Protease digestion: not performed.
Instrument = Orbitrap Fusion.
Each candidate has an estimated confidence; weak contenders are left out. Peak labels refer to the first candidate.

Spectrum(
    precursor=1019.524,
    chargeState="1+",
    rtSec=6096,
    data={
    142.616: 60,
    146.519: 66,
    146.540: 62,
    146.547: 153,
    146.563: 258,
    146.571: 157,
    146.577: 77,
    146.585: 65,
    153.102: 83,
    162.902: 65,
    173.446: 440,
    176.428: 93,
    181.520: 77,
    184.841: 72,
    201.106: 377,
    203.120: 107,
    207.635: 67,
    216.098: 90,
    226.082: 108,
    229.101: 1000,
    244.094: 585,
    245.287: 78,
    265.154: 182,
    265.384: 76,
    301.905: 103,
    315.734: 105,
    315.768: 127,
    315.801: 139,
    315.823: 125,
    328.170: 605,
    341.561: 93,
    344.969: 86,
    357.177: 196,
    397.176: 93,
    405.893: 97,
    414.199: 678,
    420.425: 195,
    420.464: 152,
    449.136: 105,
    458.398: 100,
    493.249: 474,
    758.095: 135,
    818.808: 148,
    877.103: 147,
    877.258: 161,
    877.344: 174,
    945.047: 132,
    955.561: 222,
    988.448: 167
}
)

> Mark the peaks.
a2 216.098
b2 244.094
y2 265.154
internal PMV 328.170
b3 357.177
b4-NH3 397.176
b4 414.199
y4 493.249

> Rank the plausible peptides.
NEIGIPMVF, almost certain

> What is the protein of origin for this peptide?
DNA-directed RNA polymerase I subunit RPA1 (POLR1A, O95602), residues 454 to 462.

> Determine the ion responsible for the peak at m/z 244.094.
m/z 244.094 = b2; the first 2 residues (NE), charge 1+.